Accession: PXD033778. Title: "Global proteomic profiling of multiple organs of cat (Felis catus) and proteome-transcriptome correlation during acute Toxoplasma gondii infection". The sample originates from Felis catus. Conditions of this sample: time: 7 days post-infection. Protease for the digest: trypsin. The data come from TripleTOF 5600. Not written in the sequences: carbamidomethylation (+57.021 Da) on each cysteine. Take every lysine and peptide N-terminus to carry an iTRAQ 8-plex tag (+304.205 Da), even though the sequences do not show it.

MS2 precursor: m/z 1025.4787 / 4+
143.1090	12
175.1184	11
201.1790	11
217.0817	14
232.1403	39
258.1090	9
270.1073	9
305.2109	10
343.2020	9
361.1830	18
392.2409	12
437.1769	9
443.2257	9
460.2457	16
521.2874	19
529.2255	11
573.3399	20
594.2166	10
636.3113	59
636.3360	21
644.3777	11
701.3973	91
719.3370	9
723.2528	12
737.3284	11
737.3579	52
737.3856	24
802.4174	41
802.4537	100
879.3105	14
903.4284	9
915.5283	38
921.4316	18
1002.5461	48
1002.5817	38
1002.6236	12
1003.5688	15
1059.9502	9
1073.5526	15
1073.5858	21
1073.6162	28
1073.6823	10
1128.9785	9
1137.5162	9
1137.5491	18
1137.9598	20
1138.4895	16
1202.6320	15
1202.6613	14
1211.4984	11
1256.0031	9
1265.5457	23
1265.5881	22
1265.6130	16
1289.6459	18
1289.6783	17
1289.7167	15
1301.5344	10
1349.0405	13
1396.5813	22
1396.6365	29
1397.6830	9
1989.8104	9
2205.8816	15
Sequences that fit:
1. SEDTPSSEQMPDDHEESSFAEGLSEASLTGALVEGR (confidence 0.99)
Bond coverage: 26 of 35 | Taxon: Felis catus | Precursor neutral mass: 4097.886 Da
Matched peaks:
| m/z | ion |
|---|---|
| 175.1184 | y1 |
| 217.0817 | internal DT |
| 232.1403 | y2 |
| 258.1090 | internal EQ |
| 305.2109 | cleaved tag |
| 361.1830 | y3 |
| 392.2409 | b1 |
| 443.2257 | y4-17 |
| 460.2457 | y4 |
| 521.2874 | b2 |
| 529.2255 | internal PSSEQ |
| 573.3399 | y5 |
| 594.2166 | internal PDDHE |
| 636.3113 | b3 |
| 636.3360 | y13-18^2 |
| 644.3777 | y6 |
| 701.3973 | y7 |
| 719.3370 | b4-18 |
| 723.2528 | internal PDDHEE |
| 737.3579 | b4 |
| 802.4537 | y8 |
| 903.4284 | b6-18 |
| 915.5283 | y9 |
| 921.4316 | b6 |
| 1002.5461 | y10 |
| 1059.9502 | b16^2 |
| 1073.5858 | y11 |
| 1137.5162 | b8 |
| 1137.9598 | b18-18^2 |
| 1202.6320 | y12 |
| 1211.4984 | b19-18^2 |
| 1256.0031 | b20^2 |
| 1265.5881 | b9 |
| 1289.6783 | y13 |
| 1349.0405 | b22^2 |
| 1396.5813 | b23-18^2 |
| 1396.6365 | b10 |
| 1989.8104 | b15 |
| 2205.8816 | b17 |